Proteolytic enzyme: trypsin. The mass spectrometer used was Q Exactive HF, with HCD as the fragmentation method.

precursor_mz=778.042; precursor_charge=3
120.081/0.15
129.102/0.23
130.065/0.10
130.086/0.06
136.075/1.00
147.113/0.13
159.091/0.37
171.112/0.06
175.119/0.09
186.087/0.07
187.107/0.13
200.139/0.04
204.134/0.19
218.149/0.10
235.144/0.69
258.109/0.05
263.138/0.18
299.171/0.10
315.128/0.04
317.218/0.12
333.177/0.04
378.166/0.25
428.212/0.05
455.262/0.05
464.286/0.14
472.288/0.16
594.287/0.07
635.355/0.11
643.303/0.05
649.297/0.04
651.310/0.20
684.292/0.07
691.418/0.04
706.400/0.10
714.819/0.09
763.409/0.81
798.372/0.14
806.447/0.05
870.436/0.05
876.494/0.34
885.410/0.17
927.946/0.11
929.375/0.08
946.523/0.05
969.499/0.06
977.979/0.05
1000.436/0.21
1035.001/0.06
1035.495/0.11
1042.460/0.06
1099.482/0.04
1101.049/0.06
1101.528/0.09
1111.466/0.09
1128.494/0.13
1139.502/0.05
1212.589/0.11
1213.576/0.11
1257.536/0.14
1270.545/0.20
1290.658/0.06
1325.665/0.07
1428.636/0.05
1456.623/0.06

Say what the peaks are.
175.119 y_1; 472.288 y_4; 635.355 y_5; 763.409 y_7; 876.494 y_8; 1290.658 y_13; 1101.049 y_21 2+; 929.375 b_8; 1042.460 b_9; 1099.482 b_10; 1270.545 b_13; 1456.623 b_14; 455.262 y_4-NH3; 1428.636 a_14; 171.112 internal-LG; 186.087 internal-AN; 299.171 internal-ANL; 315.128 internal-EAN; 428.212 internal-EANL; 684.292 internal-PDDREA; 136.075 immonium Y; 159.091 immonium W

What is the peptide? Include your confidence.
MPDDREANLGGGGWLGAYPTVR
Probability correct: 0.99

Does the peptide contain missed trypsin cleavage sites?
1 altogether: after R5.